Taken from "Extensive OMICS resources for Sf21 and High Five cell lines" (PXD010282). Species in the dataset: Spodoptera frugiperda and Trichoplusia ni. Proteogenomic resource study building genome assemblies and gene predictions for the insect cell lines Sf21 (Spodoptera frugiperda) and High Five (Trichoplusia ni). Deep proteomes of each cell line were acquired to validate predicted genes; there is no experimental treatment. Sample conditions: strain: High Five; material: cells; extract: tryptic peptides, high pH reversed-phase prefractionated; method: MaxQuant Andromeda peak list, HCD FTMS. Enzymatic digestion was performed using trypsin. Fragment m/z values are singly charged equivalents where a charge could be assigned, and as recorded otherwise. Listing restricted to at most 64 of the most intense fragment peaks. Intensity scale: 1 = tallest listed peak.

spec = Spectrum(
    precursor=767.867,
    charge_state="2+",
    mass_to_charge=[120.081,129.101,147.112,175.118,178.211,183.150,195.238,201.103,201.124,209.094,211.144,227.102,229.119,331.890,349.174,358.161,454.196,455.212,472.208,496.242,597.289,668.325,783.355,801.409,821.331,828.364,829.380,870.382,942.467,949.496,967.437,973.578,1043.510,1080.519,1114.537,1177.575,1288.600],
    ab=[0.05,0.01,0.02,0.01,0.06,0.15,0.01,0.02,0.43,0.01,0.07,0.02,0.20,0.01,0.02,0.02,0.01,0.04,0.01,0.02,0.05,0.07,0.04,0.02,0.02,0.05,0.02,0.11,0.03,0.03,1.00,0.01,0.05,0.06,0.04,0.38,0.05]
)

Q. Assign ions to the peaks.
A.
y1: 147.112
y3: 349.174
y4: 496.242
y5: 597.289
y6: 668.325
y7: 783.355
y8: 870.382
y9: 967.437
y10: 1080.519
y11: 1177.575
b2: 229.119
b3: 358.161
b4: 455.212
y1-H2O: 129.101
y12-H2O: 1288.600
a2: 201.124
internal PL-CO: 183.150
internal EP-H2O: 209.094
internal PL: 211.144
internal EP: 227.102
internal PSDAT: 472.208
F immonium: 120.081

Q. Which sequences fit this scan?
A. DIEPLPSDATFSDK
Probability correct: 99%
Not ruled out: none close

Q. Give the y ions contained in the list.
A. y1, y3, y4, y5, y6, y7, y8, y9, y10 and y11.

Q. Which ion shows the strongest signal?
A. The ion y9 gives the peak at m/z 967.437; it corresponds to the last 9 residues (PSDATFSDK), charge 1+.

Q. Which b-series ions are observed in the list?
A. b2, b3 and b4.

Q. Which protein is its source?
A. Nuclear pore complex protein (LOC113505821, A0A7E5WVA0, Trichoplusia ni), residues 680 to 693.